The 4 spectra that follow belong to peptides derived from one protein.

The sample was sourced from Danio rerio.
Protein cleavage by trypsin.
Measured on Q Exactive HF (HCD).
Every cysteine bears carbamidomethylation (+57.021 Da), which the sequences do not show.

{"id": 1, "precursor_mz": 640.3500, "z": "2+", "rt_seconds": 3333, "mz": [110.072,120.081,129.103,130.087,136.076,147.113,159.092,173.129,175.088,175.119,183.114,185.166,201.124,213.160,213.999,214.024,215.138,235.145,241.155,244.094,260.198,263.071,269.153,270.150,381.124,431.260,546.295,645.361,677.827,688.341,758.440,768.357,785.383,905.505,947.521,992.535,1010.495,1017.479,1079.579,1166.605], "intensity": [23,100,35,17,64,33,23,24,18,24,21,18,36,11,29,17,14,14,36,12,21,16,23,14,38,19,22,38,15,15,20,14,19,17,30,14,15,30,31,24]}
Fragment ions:
147.11	y1 +K
260.20	y2 +L
431.26	y4 +GN
546.30	y5 +D
645.36	y6 +V
758.44	y7 +L
905.51	y8 +F
992.54	y9 +S
1079.58	y10 +S
1166.61	y11 +S
201.12	b2 +IS
129.10	y1-H2O
130.09	y1-NH3
183.11	b2-H2O
270.15	b3-H2O
173.13	a2
185.17	LV-CO internal
213.16	LV internal
120.08	imm(F)
Top hit: ISSSFLVDGNLK
Probability: 0.99
Alternatives: none close

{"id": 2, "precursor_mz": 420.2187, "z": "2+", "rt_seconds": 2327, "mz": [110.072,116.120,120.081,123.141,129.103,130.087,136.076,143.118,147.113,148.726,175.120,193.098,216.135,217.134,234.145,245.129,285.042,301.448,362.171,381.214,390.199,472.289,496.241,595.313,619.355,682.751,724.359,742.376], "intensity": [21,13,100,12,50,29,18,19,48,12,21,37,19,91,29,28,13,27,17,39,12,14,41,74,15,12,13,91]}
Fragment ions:
147.11	y1 +K
234.15	y2 +S
381.21	y3 +F
496.24	y4 +D
595.31	y5 +V
742.38	y6 +F
245.13	b2 +PF
129.10	y1-H2O
130.09	y1-NH3
216.14	y2-H2O
217.13	a2
362.17	FVD internal
120.08	imm(F)
Top hit: PFVDFSK
Probability: 0.99
Alternatives: none close

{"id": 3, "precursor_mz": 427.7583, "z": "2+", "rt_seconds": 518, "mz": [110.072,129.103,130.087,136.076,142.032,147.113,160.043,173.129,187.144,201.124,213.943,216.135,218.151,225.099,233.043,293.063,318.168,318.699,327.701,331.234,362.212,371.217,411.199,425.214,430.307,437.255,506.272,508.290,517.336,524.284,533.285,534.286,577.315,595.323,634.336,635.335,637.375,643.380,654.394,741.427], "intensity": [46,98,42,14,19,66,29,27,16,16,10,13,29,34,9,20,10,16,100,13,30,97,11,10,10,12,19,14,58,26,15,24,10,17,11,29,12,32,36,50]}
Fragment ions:
147.11	y1 +K
218.15	y2 +A
331.23	y3 +L
430.31	y4 +V
517.34	y5 +S
654.39	y6 +H
327.70	y6 2+
741.43	y7 +S
371.22	y7 2+
201.12	b2 +IS
425.21	b4 +HS
524.28	b5 +V
637.38	b6 +L
129.10	y1-H2O
130.09	y1-NH3
318.70	y6-H2O 2+
362.21	y7-H2O 2+
506.27	b5-H2O
173.13	a2
225.10	SH internal
411.20	SHSV internal
437.26	HSVL internal
110.07	imm(H)
Top hit: ISHSVLAK
Probability: 0.99
Alternatives: none close

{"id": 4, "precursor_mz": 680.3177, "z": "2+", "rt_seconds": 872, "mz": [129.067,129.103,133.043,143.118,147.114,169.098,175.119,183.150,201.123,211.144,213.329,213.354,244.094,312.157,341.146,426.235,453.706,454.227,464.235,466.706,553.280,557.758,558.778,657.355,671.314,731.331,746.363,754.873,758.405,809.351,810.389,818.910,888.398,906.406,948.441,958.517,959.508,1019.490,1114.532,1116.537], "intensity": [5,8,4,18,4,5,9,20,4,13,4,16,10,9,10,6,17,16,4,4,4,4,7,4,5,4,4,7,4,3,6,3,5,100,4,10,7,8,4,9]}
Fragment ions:
147.11	y1 +K
464.24	y4 +STE
809.35	y7 +ESE
906.41	y8 +P
453.71	y8 2+
1019.49	y9 +L
1116.54	y10 +P
558.78	y10 2+
129.07	b2 +AG
244.09	b3 +D
341.15	b4 +P
454.23	b5 +L
129.10	y1-H2O
888.40	y8-H2O
426.24	a5
671.31	precursor-H2O 2+
183.15	PL-CO internal
211.14	PL internal
Top hit: AGDPLPESESTEK
Probability: 0.99
Alternatives: none close

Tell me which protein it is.
Amine oxidase (aoc2, A0A8M1N4I9).

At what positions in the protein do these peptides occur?
ISHSVLAK (78-85), ISSSFLVDGNLK (483-494), AGDPLPESESTEK (599-611), PFVDFSK (644-650).

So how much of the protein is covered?
Coverage: 40 of 754 residues, 5%.